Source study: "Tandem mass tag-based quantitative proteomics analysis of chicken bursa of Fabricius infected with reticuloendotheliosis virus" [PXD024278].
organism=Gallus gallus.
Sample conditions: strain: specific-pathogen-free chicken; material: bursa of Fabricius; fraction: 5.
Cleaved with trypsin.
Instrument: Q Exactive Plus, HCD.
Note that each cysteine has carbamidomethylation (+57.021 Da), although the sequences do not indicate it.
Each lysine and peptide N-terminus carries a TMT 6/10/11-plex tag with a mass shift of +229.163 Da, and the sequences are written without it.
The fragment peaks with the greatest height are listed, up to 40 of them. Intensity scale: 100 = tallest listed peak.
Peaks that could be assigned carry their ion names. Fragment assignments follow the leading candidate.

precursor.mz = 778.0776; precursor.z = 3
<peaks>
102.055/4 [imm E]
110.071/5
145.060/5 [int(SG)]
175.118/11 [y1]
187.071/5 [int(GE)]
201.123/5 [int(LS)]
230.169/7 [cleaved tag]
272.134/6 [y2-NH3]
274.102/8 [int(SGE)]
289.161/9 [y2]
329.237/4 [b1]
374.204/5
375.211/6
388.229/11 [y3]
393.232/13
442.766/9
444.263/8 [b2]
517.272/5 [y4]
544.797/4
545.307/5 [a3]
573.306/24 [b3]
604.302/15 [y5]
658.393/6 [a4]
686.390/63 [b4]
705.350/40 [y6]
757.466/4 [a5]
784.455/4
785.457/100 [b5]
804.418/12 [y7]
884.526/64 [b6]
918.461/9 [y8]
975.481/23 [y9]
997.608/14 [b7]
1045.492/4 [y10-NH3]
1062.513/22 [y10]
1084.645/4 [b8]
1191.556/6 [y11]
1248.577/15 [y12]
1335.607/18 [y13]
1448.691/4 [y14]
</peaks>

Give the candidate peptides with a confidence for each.
VDEIVVLSGESGNVTSEVNR - confident, 99%

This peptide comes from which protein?
Flotillin (FLOT2, A0A8V1AMJ3), residues 441 to 460.